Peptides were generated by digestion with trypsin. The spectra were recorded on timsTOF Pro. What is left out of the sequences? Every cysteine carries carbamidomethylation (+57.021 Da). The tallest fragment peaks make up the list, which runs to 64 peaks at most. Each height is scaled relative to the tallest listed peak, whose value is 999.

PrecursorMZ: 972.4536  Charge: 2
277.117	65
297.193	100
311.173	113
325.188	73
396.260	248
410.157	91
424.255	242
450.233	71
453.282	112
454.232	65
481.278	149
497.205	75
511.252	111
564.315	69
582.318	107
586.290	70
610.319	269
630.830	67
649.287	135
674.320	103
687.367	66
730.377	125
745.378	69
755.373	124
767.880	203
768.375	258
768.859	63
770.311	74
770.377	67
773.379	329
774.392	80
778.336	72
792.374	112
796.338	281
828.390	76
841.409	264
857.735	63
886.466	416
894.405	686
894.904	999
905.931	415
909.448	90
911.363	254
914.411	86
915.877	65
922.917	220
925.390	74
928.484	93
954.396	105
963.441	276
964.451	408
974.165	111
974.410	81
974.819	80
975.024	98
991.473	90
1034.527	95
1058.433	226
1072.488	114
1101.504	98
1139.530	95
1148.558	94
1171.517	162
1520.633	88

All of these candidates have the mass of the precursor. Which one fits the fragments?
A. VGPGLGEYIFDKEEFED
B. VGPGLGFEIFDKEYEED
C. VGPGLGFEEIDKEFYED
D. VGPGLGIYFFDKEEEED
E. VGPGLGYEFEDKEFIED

A, i.e. VGPGLGEYIFDKEEFED. The b and y ions that match come to 18 for A, 9 for B, 8 for C, 8 for D and 10 for E.

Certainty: 0.99
Peaks accounted for: 277.117 -> internal EF, 311.173 -> b4, 325.188 -> internal GPGL, 396.260 -> a5, 410.157 -> y3, 424.255 -> b5, 453.282 -> a6, 454.232 -> internal PGLGE, 481.278 -> b6, 610.319 -> b7, 755.373 -> b8-H2O, 767.880 -> b14++, 768.375 -> b14++ iso1, 773.379 -> b8, 796.338 -> y6, 841.409 -> b15++, 886.466 -> b9, 894.405 -> y15++, 894.904 -> y15++ iso1, 905.931 -> b16++, 911.363 -> y7, 914.411 -> y16-NH3++, 922.917 -> y16++, 963.441 -> p-H2O++, 1058.433 -> y8, 1148.558 -> b11, 1171.517 -> y9, 1520.633 -> y12